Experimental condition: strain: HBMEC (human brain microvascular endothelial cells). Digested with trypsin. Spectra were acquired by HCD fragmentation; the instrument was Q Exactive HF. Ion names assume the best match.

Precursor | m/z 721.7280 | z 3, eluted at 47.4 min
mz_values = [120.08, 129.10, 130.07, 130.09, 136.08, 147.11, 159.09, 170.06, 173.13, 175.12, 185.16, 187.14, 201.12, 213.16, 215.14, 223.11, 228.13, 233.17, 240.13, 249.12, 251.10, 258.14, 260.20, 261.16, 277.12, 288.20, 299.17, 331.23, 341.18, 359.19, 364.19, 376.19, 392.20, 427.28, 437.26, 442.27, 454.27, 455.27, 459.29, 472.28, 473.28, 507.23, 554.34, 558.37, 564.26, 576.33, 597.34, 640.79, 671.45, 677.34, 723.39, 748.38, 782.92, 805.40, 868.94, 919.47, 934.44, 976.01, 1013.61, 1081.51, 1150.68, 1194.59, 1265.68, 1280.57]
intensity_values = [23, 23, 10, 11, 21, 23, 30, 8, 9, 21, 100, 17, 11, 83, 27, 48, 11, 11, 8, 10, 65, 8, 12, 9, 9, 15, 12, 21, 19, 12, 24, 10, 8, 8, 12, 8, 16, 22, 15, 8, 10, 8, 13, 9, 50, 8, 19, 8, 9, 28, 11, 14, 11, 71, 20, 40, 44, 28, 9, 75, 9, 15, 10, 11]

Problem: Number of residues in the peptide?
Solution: It has 20 residues.

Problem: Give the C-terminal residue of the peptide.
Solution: Lysine, K.

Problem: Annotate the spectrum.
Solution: y_1 at 147.11; y_2 at 260.20; y_3 at 331.23; y_4 at 459.29; y_5 at 558.37; y_6 at 671.45; y_9 at 1013.61; y_10 at 1150.68; y_11 at 1265.68; y_14++ at 782.92; y_16++ at 868.94; y_17++ at 919.47; y_18++ at 976.01; b_2 at 213.16; y_1-H2O at 129.10; y_1-NH3 at 130.09; y_4-NH3 at 442.27; a_2 at 185.16; int(VQA) at 299.17

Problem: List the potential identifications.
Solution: IVITGDADIDHDQVLVQAIK
Confidence in the match: secure

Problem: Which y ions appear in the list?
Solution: y1, y2, y3, y4, y5, y6, y9, y10, y11, y14, y16, y17 and y18.